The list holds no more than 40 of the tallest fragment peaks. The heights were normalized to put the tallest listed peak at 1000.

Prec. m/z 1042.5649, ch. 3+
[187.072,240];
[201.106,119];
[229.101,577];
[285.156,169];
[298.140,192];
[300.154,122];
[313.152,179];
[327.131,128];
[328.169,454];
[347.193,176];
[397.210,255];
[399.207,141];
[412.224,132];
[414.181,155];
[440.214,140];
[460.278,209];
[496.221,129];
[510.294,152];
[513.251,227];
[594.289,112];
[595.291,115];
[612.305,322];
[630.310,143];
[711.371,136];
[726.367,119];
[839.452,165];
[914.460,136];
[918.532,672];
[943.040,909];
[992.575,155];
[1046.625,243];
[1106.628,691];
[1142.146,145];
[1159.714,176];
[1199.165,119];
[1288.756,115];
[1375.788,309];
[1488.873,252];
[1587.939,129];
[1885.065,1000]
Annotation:
* 347.193 = y(3)
* 460.278 = y(4)
* 918.532 = y(8)
* 1046.625 = y(9)
* 1159.714 = y(10)
* 1288.756 = y(11)
* 1375.788 = y(12)
* 1488.873 = y(13)
* 1587.939 = y(14)
* 1885.065 = y(17)
* 943.040 = y(17)²⁺
* 992.575 = y(18)²⁺
* 1106.628 = y(20)²⁺
* 1142.146 = y(21)²⁺
* 1199.165 = y(22)²⁺
* 187.072 = b(2)
* 300.154 = b(3)
* 630.310 = b(7)
* 914.460 = b(10)
* 440.214 = b(5)-H2O
* 612.305 = b(7)-H2O
* 711.371 = b(8)-H2O
* 201.106 = internal PM-CO
* 229.101 = internal PM
* 285.156 = internal AVN
* 298.140 = internal PAE
* 328.169 = internal PMV
* 397.210 = internal VPAE
* 399.207 = internal APMV
* 414.181 = internal NAPM
* 510.294 = internal PAEVL
Best candidate: GELSATAVNAPMVPAEVLSELKPYVVLAEK (confidence 0.99)
Chemical formula: C141H233N33O44S | Precursor mass error: -0.0 ppm | Share of listed intensity explained: 87% | Bond coverage: 17 of 29 | Observed mass: 3124.673 Da

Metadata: Protease used: trypsin. Precursors were fragmented using HCD.